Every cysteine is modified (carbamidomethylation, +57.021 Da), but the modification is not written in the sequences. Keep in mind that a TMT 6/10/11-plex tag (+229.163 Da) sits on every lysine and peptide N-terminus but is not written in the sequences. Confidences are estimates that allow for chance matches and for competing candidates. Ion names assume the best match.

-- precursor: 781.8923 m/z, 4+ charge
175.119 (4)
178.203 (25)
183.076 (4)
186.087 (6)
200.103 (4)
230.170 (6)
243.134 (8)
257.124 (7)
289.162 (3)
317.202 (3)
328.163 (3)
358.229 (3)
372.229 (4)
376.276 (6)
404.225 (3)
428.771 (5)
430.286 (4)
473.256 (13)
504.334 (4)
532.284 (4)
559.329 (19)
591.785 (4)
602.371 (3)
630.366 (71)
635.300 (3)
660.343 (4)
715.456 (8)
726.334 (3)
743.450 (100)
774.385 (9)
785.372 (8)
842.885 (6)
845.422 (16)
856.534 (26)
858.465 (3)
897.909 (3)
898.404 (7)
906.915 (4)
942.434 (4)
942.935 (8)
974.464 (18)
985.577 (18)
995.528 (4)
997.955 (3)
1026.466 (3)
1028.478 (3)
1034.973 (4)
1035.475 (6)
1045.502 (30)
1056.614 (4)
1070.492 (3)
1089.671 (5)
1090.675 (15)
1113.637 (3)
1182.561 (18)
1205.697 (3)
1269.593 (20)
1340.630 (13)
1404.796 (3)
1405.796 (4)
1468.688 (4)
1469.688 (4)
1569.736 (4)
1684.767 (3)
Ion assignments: 175.119 is y1 +R, 404.225 is y3 +QT, 532.284 is y4 +Q, 660.343 is y5 +Q, 774.385 is y6 +N, 845.422 is y7 +A, 974.464 is y8 +E, 1045.502 is y9 +A, 1182.561 is y10 +H, 591.785 is y10++, 1269.593 is y11 +S, 635.300 is y11++, 1340.630 is y12 +A, 1468.688 is y13 +Q, 1569.736 is y14 +T, 785.372 is y14++, 1684.767 is y15 +D, 842.885 is y15++, 906.915 is y16++ +Q, 942.434 is y17++ +A, 1034.973 is y19++ +GQ, 1070.492 is y20++ +A, 317.202 is b1 +S, 430.286 is b2 +I, 559.329 is b3 +E, 630.366 is b4 +A, 743.450 is b5 +L, 856.534 is b6 +L, 985.577 is b7 +E, 1056.614 is b8 +A, 1113.637 is b9 +G, 1028.478 is y9-NH3, 726.334 is y13-NH3++, 897.909 is y16-H2O++, 898.404 is y16-NH3++, 997.955 is y18-NH3++, 1026.466 is y19-NH3++, 602.371 is a4, 715.456 is a5, 186.087 is GQ internal, 200.103 is QA internal, 243.134 is IE internal, 257.124 is QQ internal, 328.163 is QAQ internal, 230.170 is intact tag, 942.935 is y17++ isotope, 1035.475 is y19++ isotope, 1469.688 is y13 isotope
Leading candidate: SIEALLEAGQAQDTQASHAEANQQQTR
Posterior probability: 99%
Mods: only the fixed ones
Theoretical neutral mass: 3123.5384 Da
Matched intensity: 83%
Bond coverage: 25 of 26
Precursor neutral mass: 3123.540 Da
Residues the ladder does not order: Q25-T26

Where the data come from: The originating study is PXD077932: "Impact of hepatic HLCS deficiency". The biological material was derived from Mus musculus. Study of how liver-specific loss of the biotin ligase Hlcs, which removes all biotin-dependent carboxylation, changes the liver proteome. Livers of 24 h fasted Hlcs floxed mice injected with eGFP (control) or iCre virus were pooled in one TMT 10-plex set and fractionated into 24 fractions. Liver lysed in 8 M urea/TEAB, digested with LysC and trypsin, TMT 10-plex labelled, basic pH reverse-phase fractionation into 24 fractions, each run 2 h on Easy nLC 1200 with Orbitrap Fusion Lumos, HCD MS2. Conditions of this sample: run type: fraction series; material: liver; genotype: Hlcs floxed; time: 24 h fasted; tmt mix: eGFP-injected control and iCre-injected Hlcs liver knockout; fraction: 1. Digestion of the proteins employed trypsin. The spectra come from Orbitrap Fusion Lumos, and fragmentation was by HCD.